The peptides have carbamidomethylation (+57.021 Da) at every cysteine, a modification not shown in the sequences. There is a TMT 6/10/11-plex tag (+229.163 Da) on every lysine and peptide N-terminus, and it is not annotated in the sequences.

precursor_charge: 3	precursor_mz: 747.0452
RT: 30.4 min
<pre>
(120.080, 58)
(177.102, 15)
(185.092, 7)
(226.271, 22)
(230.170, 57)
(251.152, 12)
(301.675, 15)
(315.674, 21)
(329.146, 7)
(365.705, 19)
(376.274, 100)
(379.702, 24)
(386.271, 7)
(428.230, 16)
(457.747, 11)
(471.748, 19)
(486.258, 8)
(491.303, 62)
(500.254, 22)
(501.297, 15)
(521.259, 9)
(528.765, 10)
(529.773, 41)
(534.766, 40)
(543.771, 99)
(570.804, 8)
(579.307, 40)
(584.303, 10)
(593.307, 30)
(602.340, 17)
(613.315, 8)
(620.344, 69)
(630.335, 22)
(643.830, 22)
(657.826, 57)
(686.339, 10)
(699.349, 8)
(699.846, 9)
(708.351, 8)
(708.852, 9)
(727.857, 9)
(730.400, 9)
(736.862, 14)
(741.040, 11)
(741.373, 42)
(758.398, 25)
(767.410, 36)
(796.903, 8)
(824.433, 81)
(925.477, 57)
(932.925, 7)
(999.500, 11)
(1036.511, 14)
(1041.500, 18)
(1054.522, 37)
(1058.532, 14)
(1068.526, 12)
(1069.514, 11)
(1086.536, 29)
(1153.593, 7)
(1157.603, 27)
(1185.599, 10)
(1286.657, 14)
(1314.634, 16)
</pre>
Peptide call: RDEQPSGSVETGFEDK (99%)
Mods: only the fixed ones; Formula: C89[13C]8H153N23[15N]2O35; Precursor error: -1.4 ppm; Bond coverage: 15 of 15; Taxon: Homo sapiens
Peak identities:
376.274	y1
543.771	b8^2
824.433	y5
620.344	y3
491.303	y2
120.080	immonium F
230.170	whole tag
657.826	b10^2
925.477	y6
741.373	y12^2
534.766	b8-H2O^2
1054.522	y7
767.410	y4
593.307	b9^2
1086.536	b8
1157.603	a9
758.398	b4
379.702	b4^2
630.335	b3
500.254	b7^2
315.674	b3^2
471.748	b6^2
602.340	a3
1314.634	b10
428.230	b5^2
501.297	b2
301.675	y3-H2O^2
1286.657	a10
736.862	b12^2
1036.511	y7-H2O
251.152	b2^2
1068.526	b8-H2O
999.500	b7
1069.514	b8-NH3
741.040	prec-H2O^3
1185.599	b9
584.303	b9-H2O^2
730.400	a4
727.857	b12-H2O^2
708.852	b11^2 isotope
699.846	b11-NH3^2
699.349	b11-H2O^2
708.351	b11^2
613.315	b3-NH3
329.146	internal-PSGS
386.271	b1
1153.593	y8
185.092	internal-PS

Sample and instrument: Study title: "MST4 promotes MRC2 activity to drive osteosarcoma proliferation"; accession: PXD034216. The sample under study is from Homo sapiens. Sample details: strain: SaOS-2; material: osteosarcoma cells; tmt mix: MST4 overexpression and empty vector control, three replicates each. The digest was prepared with trypsin. Mass spectrometer Orbitrap Fusion, fragmentation HCD.